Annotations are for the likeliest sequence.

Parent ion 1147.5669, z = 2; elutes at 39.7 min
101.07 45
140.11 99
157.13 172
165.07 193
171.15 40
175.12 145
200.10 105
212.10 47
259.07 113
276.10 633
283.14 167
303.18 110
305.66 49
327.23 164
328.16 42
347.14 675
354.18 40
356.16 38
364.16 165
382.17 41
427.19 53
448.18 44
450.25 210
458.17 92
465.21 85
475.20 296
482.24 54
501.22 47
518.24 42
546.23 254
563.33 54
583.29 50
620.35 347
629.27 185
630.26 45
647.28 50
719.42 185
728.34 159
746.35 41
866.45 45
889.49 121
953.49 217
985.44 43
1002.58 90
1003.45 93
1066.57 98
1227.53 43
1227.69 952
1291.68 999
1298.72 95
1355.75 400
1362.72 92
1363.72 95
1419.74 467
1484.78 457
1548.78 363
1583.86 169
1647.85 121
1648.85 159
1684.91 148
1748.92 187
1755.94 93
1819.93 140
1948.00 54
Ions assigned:
imm Q	101.07
y1	175.12
int(QA)	200.10
b2-CH4SO	212.10
b2-NH3	259.07
b2	276.10
b3-CH4SO	283.14
y2	303.18
int(QAQ)	328.16
b3	347.14
int(GAPQ)	354.18
y3	450.25
b4-NH3	458.17
b4	475.20
b5-CH4SO	482.24
a5	518.24
b5	546.23
y4	563.33
b6-CH4SO	583.29
y5	620.35
b6-H2O	629.27
b6-NH3	630.26
b6	647.28
y6	719.42
b7-H2O	728.34
b7	746.35
y7	866.45
y8-CH4SO	889.49
y8	953.49
b10-H2O	985.44
y9-CH4SO	1002.58
b10	1003.45
y9	1066.57
y11-CH4SO	1227.69
y11	1291.68
y12-CH4SO	1298.72
y13-CH4SO	1355.75
y12	1362.72
y12 13C	1363.72
y13	1419.74
y14-CH4SO	1484.78
y14	1548.78
y15-CH4SO	1583.86
y15	1647.85
y15 13C	1648.85
y16-CH4SO	1684.91
y17-CH4SO	1755.94
y17	1819.93
y18	1948.00
Top candidate: M[Oxidation]QAQATVEGAPQLSM[Oxidation]VGLFQR - almost certain, 99%
Theoretical neutral mass: 2293.1195 Da; Precursor error: -0.1 ppm; Explained intensity: 87%; Backbone bonds with an ion: 18 of 20; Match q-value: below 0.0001; Protein match: Mitochondrial adenyl nucleotide antiporter SLC25A24 (Slc25a24, Q8BMD8); Position in protein: 411-431; Taxon: Mus musculus; Precursor neutral mass: 2293.119 Da; Order not shown by the fragments: M1-Q2, P11-Q12

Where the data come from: Organism(s): Mus musculus. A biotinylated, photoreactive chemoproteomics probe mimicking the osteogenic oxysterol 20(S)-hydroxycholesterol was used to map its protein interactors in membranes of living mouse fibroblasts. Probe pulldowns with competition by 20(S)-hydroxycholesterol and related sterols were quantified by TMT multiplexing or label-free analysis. Experimental condition: strain: NIH3T3; material: cell lysate; extract: biotinylated 20(S)-hydroxycholesterol probe pulldown. Digestion was done with trypsin. Dissociation method: HCD.